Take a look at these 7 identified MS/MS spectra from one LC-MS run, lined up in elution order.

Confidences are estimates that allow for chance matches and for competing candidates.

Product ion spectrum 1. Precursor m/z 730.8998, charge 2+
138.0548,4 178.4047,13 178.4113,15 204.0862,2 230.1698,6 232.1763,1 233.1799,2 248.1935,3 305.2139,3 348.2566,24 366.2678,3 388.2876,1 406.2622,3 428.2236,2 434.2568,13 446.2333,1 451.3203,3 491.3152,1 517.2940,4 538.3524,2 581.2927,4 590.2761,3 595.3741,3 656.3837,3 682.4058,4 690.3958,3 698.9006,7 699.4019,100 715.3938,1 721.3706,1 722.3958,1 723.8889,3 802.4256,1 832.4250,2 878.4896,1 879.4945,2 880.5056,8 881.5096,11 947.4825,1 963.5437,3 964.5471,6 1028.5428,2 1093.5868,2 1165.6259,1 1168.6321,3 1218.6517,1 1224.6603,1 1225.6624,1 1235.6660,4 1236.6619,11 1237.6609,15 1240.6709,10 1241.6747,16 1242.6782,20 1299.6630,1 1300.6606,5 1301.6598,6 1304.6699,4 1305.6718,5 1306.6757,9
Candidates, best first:
  [TMTpro]-EM[Oxidation]PTSGSK[TMTpro] (0.90)
Mass error: +0.9 ppm; Bonds covered: 6 of 7
Ions assigned: whole tag 305.2139; a1 406.2622; b1 434.2568; y1 451.3203; b2-CH4SO 517.2940; y2 538.3524; b2 581.2927; y3 595.3741; y4 682.4058; parent-CH4SO^2+ 698.9006; b4-CH4SO 715.3938; b5-CH4SO 802.4256; y6 880.5056; y7-CH4SO 963.5437

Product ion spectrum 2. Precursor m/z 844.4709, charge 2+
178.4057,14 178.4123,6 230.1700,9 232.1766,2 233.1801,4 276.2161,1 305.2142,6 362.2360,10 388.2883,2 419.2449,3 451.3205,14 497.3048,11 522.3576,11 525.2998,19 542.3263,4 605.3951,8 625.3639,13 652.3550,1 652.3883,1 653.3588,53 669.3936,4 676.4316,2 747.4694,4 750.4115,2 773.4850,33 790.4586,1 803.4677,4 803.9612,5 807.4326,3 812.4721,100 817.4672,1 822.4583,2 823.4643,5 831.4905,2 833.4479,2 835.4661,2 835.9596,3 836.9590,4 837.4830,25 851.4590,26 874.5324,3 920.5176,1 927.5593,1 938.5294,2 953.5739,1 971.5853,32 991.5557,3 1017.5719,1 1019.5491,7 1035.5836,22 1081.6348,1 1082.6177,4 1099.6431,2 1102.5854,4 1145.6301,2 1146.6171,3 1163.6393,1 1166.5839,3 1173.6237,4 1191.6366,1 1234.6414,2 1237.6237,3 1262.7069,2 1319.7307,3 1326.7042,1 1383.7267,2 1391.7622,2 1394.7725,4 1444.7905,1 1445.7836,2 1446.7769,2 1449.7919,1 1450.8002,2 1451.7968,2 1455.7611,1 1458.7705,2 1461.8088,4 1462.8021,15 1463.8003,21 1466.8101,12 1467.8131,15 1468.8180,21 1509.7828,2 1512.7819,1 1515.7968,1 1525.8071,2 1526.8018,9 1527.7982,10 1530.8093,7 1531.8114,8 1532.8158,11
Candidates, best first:
  [TMTpro]-GYQPTPAM[Oxidation]AK[TMTpro] (0.99)
Mass error: +0.7 ppm; Bonds covered: 8 of 9
Ions assigned: whole tag 305.2142; b1 362.2360; y5^2+ 419.2449; y1 451.3205; a2 497.3048; y2 522.3576; b2 525.2998; y3-CH4SO 605.3951; a3 625.3639; b3 653.3588; y3 669.3936; y4-CH4SO 676.4316; b4 750.4115; y5-CH4SO 773.4850; parent-CH4SO^2+ 812.4721; a5 823.4643; b5-H2O 833.4479; parent-H2O^2+ 835.4661; parent-NH3^2+ 835.9596; y5 837.4830; b5 851.4590; y6-CH4SO 874.5324; y6-H2O 920.5176; y6 938.5294; y7-CH4SO 971.5853; a7 991.5557; y7-H2O 1017.5719; b7 1019.5491; y7 1035.5836; y8-CH4SO 1099.6431; b8-CH4SO 1102.5854; y8-H2O 1145.6301; y8-NH3 1146.6171; y8 1163.6393; b8 1166.5839; b9-CH4SO 1173.6237; b9 1237.6237; y9-CH4SO 1262.7069; y9 1326.7042

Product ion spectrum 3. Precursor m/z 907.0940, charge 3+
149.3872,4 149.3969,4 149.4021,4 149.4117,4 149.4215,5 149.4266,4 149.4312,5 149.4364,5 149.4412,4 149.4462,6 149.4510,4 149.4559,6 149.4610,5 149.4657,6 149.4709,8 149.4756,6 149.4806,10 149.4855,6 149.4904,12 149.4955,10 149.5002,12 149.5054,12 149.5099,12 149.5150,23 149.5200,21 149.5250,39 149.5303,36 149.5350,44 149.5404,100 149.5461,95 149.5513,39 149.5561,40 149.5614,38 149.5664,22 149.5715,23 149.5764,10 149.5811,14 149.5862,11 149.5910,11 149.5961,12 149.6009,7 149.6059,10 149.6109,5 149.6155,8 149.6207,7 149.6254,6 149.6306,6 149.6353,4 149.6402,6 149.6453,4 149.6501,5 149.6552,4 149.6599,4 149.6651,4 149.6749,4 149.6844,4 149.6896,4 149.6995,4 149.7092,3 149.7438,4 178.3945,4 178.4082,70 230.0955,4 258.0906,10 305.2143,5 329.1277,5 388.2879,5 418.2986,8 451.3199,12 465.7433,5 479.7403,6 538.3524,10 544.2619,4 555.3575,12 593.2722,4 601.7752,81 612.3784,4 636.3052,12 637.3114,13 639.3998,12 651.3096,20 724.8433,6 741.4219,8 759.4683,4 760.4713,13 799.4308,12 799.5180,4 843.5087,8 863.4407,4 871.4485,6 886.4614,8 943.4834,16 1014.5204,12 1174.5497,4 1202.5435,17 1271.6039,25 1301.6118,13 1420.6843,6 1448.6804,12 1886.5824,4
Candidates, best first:
  [TMTpro]-LHGEGC[Carbamidomethyl]EDVFPC[Carbamidomethyl]AGSC[Carbamidomethyl]TSK[TMTpro] (0.99)
Mass error: -3.5 ppm; Bonds covered: 17 of 18
Ions assigned: whole tag 305.2143; internal PC[Carbamidomethyl]A 329.1277; b1 418.2986; y1 451.3199; b6^2+ 479.7403; y2 538.3524; b7^2+ 544.2619; b2 555.3575; b8^2+ 601.7752; b3 612.3784; y9^2+ 636.3052; y3 639.3998; b9^2+ 651.3096; b10^2+ 724.8433; b4 741.4219; y4 799.4308; y5 886.4614; y6 943.4834; y7 1014.5204; y8 1174.5497; b8 1202.5435; y9 1271.6039; b9 1301.6118; a10 1420.6843; b10 1448.6804

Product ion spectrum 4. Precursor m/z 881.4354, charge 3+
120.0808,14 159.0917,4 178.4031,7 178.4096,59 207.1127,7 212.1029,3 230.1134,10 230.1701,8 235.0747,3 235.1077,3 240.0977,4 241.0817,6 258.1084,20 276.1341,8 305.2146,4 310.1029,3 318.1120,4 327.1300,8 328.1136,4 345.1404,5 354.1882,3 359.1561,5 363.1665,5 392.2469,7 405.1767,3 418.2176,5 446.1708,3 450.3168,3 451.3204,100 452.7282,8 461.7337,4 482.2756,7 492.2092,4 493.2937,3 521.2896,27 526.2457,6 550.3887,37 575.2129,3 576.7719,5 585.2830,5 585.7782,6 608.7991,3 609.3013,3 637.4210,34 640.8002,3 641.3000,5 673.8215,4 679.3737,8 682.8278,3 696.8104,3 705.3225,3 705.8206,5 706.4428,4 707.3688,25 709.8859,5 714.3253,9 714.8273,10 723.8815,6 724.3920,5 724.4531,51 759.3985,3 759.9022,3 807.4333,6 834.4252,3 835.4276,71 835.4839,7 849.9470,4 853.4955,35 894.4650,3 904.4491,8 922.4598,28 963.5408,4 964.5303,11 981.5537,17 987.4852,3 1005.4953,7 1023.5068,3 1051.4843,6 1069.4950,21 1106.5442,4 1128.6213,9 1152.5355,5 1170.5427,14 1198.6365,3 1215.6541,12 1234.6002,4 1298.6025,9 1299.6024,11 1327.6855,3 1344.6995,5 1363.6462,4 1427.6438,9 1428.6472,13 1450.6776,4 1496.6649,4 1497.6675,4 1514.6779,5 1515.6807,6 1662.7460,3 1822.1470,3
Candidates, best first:
  [TMTpro]-SEWQSM[Oxidation]TQESFQESSVK[TMTpro] (0.99)
Mass error: +0.6 ppm; Bonds covered: 16 of 16
Ions assigned: imm(F) 120.0808; imm(W) 159.0917; internal SF-CO 207.1127; internal TQ-H2O 212.1029; internal TQ 230.1134; internal SM[Oxidation] 235.0747; internal SF 235.1077; internal QE-H2O 240.0977; internal QE 258.1084; internal FQ 276.1341; whole tag 305.2146; internal QES-H2O 327.1300; internal QES 345.1404; internal TQE 359.1561; internal SFQ 363.1665; b1 392.2469; internal FQE 405.1767; y1 451.3204; y6-H2O^2+ 482.2756; internal QESF 492.2092; a2 493.2937; b2 521.2896; y2 550.3887; y3 637.4210; a3 679.3737; y4-H2O 706.4428; b3 707.3688; y4 724.4531; a4 807.4333; b4 835.4276; y5-H2O 835.4839; y5 853.4955; a5 894.4650; b5 922.4598; y6-H2O 963.5408; y6-NH3 964.5303; y6 981.5537; b6-CH4SO 1005.4953; b6-H2O 1051.4843; b6 1069.4950; b7-CH4SO 1106.5442; y7 1128.6213; b7-H2O 1152.5355; b7 1170.5427; y8-NH3 1198.6365; y8 1215.6541; b8-CH4SO 1234.6002; b8 1298.6025; b8 M+1 1299.6024; y9 1344.6995; b9-CH4SO 1363.6462; b9 1427.6438; b9 M+1 1428.6472; b10-CH4SO 1450.6776; b10-H2O 1496.6649; b10-H2O M+1 1497.6675; b10 1514.6779; b10 M+1 1515.6807

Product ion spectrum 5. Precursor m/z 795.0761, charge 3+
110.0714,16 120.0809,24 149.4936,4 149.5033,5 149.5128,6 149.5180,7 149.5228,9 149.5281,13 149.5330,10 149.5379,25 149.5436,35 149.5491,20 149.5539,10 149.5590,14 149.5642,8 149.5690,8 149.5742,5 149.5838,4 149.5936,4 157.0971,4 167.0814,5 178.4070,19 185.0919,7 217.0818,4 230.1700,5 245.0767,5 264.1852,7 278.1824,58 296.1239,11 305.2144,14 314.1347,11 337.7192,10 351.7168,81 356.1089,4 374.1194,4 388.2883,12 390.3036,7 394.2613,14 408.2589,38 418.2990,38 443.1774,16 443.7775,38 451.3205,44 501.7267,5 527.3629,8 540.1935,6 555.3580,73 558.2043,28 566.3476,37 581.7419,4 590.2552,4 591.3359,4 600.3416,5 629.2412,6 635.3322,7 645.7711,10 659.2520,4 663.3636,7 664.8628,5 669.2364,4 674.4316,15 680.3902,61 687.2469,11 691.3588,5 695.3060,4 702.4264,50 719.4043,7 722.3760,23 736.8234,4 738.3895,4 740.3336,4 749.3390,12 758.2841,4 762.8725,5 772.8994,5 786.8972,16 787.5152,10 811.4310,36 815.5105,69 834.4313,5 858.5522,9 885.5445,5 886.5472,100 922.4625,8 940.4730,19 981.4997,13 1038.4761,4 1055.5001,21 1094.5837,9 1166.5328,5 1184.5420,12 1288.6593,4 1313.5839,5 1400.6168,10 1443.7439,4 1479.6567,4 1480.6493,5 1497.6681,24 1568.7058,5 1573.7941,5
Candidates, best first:
  [TMTpro]-LHFLAPSEEDEMNDK[TMTpro] (0.99)
Mass error: +1.8 ppm; Bonds covered: 14 of 14
Ions assigned: imm(H) 110.0714; imm(F) 120.0809; internal PS-CO 157.0971; internal PS-H2O 167.0814; internal PS 185.0919; internal SE 217.0818; internal ED 245.0767; b2^2+ 278.1824; internal PSE-H2O 296.1239; whole tag 305.2144; internal PSE 314.1347; b3^2+ 351.7168; internal EED-H2O 356.1089; internal EED 374.1194; a1 390.3036; b4^2+ 408.2589; b1 418.2990; internal PSEE 443.1774; b5^2+ 443.7775; y1 451.3205; a2 527.3629; b2 555.3580; internal PSEED 558.2043; y2 566.3476; b8-H2O^2+ 591.3359; b8^2+ 600.3416; y3-NH3 663.3636; b9^2+ 664.8628; a3 674.4316; y3 680.3902; internal PSEEDE 687.2469; b3 702.4264; b10^2+ 722.3760; y10-H2O^2+ 740.3336; y10^2+ 749.3390; b11^2+ 786.8972; a4 787.5152; y4 811.4310; b4 815.5105; a5 858.5522; b5 886.5472; y5-H2O 922.4625; y5 940.4730; y6-NH3 1038.4761; y6 1055.5001; y7-H2O 1166.5328; y7 1184.5420; y8 1313.5839; y9 1400.6168; b10 1443.7439; y10-H2O 1479.6567; y10-NH3 1480.6493; y10 1497.6681; y11 1568.7058

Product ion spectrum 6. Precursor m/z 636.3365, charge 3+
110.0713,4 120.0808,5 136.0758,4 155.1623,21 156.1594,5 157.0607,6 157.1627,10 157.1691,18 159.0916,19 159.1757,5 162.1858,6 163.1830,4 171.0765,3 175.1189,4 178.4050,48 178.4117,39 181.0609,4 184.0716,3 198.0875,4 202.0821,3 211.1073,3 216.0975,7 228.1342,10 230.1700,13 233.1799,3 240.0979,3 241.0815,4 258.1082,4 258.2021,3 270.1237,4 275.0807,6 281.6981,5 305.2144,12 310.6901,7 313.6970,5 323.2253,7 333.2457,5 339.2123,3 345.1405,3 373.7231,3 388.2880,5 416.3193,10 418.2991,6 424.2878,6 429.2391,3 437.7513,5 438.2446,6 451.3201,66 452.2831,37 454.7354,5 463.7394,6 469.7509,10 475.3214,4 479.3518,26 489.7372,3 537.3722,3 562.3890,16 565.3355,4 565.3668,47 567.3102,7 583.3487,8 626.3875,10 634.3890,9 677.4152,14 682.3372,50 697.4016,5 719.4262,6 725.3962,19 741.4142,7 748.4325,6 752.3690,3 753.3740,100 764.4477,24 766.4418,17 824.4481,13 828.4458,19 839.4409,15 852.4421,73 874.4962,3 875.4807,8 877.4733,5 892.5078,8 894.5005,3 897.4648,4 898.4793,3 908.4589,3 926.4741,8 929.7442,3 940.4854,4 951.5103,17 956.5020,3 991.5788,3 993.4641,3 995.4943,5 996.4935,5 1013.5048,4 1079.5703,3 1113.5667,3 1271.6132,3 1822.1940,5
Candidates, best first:
  [TMTpro]-FLC[Carbamidomethyl]NSSQEWK[TMTpro] (0.99)
Mass error: -1.4 ppm; Bonds covered: 8 of 9
Ions assigned: imm(F) 120.0808; imm(W) 159.0916; whole tag 305.2144; y2-NH3^2+ 310.6901; internal SQE 345.1405; a1 424.2878; y1 451.3201; b1 452.2831; a2 537.3722; b2 565.3668; a3 697.4016; b3 725.3962; y3-H2O 748.4325; y3 766.4418; b4 839.4409; y4-NH3 877.4733; y4 894.5005; a5 898.4793; b5-H2O 908.4589; b5 926.4741; b6-H2O 995.4943; b6-H2O M+1 996.4935; b6 1013.5048

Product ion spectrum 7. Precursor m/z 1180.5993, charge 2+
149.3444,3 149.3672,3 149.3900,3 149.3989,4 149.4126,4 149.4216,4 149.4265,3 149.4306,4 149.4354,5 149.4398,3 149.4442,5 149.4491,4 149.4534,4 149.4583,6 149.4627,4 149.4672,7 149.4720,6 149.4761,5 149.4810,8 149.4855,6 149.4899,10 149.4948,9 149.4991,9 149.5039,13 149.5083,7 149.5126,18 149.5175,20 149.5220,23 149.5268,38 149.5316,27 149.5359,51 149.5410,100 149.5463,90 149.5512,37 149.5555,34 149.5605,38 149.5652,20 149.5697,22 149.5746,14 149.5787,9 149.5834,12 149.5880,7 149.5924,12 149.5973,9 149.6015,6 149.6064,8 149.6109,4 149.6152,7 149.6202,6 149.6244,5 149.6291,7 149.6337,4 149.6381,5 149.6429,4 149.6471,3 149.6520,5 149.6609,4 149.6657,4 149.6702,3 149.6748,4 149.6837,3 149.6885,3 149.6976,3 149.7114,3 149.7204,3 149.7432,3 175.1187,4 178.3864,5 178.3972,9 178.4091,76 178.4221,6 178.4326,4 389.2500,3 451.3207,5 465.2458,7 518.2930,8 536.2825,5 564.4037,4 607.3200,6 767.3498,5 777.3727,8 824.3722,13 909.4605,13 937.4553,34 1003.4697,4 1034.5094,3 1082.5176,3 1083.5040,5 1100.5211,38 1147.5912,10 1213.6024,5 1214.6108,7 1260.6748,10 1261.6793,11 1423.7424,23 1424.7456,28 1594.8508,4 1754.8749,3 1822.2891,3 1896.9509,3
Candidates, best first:
  [TMTpro]-C[Carbamidomethyl]AAC[Carbamidomethyl]GLPILPPEGSDETIR (0.99)
Mass error: +0.2 ppm; Bonds covered: 14 of 18
Ions assigned: y1 175.1187; y3 389.2500; b1 465.2458; y4 518.2930; b2 536.2825; b3 607.3200; b4 767.3498; y7 777.3727; b5 824.3722; a6 909.4605; b6 937.4553; y9 1003.4697; b7 1034.5094; y10-H2O 1082.5176; y10-NH3 1083.5040; y10 1100.5211; b8 1147.5912; y11 1213.6024; b9 1260.6748; b9 M+1 1261.6793; y13 1423.7424; y13 M+1 1424.7456

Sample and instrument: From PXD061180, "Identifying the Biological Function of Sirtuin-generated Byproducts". The sample was prepared from Homo sapiens. Experimental condition: strain: HCT116; material: cell lysate; extract: soluble fraction after 48-58 °C heat gradient; multiplexed treatments: water control, O-acetyl-ADP-ribose, ADP-ribose, nicotinamide, NAD, AMP (1 mM each). Proteins were digested with trypsin. Note that the data were acquired on Orbitrap Fusion Lumos with HCD fragmentation.